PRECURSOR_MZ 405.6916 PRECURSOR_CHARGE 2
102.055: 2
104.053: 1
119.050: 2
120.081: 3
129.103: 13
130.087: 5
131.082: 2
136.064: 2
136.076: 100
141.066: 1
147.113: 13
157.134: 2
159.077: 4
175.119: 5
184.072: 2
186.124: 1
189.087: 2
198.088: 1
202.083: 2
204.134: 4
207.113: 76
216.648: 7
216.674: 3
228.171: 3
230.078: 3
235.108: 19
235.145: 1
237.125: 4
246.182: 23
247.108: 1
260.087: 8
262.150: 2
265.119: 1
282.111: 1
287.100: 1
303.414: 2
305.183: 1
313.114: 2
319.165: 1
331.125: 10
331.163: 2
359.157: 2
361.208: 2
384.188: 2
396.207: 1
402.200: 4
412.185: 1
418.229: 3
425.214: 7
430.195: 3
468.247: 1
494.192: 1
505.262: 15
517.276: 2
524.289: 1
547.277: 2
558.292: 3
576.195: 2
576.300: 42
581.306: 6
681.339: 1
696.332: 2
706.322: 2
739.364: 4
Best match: NDGVYSR
Estimated probability: 99%
Chemical formula: C33H51N11O13
Precursor error: +2.3 ppm
Measured neutral mass: 809.369 Da
Peak assignments: 136.076 [Imm-Y] | 175.119 [y1+] | 202.083 [a2+] | 230.078 [b2+] | 262.150 [y2+] | 287.100 [b3+] | 425.214 [y3+] | 524.289 [y4+] | 581.306 [y5+] | 696.332 [y6+]

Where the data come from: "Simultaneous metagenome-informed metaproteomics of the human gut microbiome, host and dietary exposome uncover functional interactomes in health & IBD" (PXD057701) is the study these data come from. The study covers Homo sapiens and Mus musculus. Enzymatic digestion was performed using trypsin. Which fragmentation method? HCD.